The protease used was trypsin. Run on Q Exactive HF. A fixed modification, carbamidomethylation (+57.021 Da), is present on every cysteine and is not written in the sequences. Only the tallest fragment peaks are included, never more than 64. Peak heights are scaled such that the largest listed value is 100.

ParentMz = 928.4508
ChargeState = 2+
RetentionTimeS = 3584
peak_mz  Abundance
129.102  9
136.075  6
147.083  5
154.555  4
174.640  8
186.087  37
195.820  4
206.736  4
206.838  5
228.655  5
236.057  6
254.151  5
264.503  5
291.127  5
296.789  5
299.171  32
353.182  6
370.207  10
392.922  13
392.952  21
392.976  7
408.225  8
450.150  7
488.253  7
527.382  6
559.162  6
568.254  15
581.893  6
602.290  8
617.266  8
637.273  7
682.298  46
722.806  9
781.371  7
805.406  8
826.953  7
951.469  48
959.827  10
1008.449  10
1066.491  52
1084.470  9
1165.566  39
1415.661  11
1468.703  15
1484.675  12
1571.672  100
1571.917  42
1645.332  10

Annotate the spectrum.
129.102 y1-H2O, 136.075 Y immonium, 186.087 b2, 299.171 b3, 353.182 b4-NH3, 370.207 b4, 408.225 y4, 568.254 y5, 682.298 y6, 781.371 y7, 951.469 y9, 1066.491 y10, 1165.566 y11, 1415.661 y13

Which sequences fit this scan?
* ANLAASYVN[Deamidated]GLVNCGFGK (99%)

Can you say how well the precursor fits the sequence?
theoretical_mz=928.4540; error=-3.4 ppm.

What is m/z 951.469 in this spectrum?
Peak at m/z 951.469, assigned y9: the last 9 residues (GLVNCGFGK), charge 1+.

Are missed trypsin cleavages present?
No missed sites.

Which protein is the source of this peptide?
26S proteasome non-ATPase regulatory subunit 2 (A0A3Q0KB89), residues 374 to 391 (shared; other genes: 1).